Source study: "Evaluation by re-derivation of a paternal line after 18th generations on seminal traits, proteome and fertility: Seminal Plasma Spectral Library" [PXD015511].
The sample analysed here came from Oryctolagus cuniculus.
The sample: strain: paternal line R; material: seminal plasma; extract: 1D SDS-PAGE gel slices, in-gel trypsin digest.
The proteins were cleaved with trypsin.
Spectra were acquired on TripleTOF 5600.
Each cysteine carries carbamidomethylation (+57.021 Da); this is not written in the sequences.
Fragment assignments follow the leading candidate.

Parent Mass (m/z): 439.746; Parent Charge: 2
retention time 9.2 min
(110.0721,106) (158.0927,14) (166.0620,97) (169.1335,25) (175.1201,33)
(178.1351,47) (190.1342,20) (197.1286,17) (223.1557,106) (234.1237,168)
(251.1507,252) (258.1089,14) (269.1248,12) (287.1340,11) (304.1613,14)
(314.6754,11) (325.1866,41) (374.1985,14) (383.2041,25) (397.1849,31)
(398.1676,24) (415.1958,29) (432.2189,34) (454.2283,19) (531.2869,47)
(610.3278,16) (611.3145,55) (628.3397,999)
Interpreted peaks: y(1) +R 175.1201, y(2) +E 304.1613, y(3) +Q 432.2189, y(4) +V 531.2869, y(5) +P 628.3397, y(5)^2 314.6754, y(6)^2 +H 383.2041, b(2) +LH 251.1507, y(1)-NH3 158.0927, y(2)-NH3 287.1340, y(3)-NH3 415.1958, y(5)-H2O 610.3278, y(5)-NH3 611.3145, y(6)-H2O^2 374.1985, a(2) 223.1557, int PV-CO 169.1335, int PV 197.1286, int QE 258.1089, int PVQ 325.1866, int PVQE 454.2283, imm H 110.0721
Best hit: LHPVQER (50%); else IHPVQER (50%)
The I/L forms fit the peaks equally well.
Measured neutral mass: 877.477 Da